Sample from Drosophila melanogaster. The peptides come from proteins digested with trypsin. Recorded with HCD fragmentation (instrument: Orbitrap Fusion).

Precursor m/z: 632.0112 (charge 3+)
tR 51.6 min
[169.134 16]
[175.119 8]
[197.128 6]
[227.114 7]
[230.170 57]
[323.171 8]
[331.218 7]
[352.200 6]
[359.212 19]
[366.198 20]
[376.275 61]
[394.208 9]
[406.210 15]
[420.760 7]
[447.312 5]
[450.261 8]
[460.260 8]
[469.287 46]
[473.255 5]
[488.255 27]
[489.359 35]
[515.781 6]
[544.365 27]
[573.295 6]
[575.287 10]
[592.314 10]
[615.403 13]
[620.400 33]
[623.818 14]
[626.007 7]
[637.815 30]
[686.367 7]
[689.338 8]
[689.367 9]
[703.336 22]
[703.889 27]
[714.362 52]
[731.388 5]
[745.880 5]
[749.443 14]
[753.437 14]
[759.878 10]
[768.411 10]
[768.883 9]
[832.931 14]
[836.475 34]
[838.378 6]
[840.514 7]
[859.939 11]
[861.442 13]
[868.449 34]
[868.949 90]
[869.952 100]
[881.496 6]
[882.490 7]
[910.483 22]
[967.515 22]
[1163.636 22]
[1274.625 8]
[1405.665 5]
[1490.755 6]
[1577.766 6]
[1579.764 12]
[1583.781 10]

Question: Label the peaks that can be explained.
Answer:
  169.13 PV-CO internal
  197.13 PV internal
  230.17 whole tag
  331.22 a1
  359.21 b1
  366.20 b4(2+)
  376.28 y1
  406.21 b5-NH3(2+)
  460.26 a2
  488.26 b2
  489.36 y2
  573.30 b8(2+)
  575.29 b3
  620.40 y3
  626.01 p-H2O(3+)
  637.82 b9(2+)
  703.34 b10(2+)
  703.89 y10(2+)
  714.36 b4-NH3
  731.39 b4
  749.44 y4
  759.88 b11(2+)
  768.41 y11(2+)
  836.48 y5
  910.48 b6-NH3
  967.52 y6
  1163.64 y8
  1274.63 b9
  1405.67 b10

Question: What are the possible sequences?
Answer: [TMT6plex]-EESRPVMSEMIK[TMT6plex]
Match confidence: 99%

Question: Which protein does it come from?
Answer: GH10454p (Dmel\CG10562, Q961Q8), residues 189 to 200.

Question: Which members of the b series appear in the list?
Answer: b1, b2, b3, b4, b8, b9, b10 and b11.

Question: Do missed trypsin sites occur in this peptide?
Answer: No missed cleavages.

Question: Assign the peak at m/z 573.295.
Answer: Assignment for m/z 573.295: b8(2+), i.e. the first 8 residues (EESRPVMS), charge 2+.